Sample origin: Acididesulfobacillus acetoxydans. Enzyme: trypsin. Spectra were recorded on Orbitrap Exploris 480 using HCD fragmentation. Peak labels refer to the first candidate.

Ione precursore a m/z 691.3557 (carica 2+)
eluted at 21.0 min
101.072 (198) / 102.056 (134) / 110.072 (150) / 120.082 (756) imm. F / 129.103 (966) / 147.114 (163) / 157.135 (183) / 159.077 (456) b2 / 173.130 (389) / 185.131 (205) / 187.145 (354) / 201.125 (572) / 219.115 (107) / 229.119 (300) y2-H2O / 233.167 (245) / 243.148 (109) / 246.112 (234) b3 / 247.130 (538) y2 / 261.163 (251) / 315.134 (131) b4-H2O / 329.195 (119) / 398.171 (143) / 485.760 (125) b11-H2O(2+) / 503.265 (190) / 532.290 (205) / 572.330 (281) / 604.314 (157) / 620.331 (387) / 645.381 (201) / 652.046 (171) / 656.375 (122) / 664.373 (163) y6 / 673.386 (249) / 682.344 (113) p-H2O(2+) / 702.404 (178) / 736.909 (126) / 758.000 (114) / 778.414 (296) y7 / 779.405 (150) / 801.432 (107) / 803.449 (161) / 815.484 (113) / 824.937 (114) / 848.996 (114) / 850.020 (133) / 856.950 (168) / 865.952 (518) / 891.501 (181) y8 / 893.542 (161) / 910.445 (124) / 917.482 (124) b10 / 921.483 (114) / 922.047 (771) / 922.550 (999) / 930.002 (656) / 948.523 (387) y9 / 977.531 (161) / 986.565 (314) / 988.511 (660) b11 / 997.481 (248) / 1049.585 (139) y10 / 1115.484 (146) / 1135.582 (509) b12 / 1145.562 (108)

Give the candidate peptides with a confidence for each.
TGSSTGINKAAFLD
Conf.: 0.99

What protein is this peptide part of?
4Fe-4S ferredoxin-type, iron-sulphur binding domain protein (DEACI_2849, A0A8S0XC87), residues 227 to 240.

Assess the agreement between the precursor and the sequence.
theoretical_mz=691.3515; error=+6.0 ppm.

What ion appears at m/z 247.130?
What appears at m/z 247.130 is y2, namely the last 2 residues (LD), charge 1+.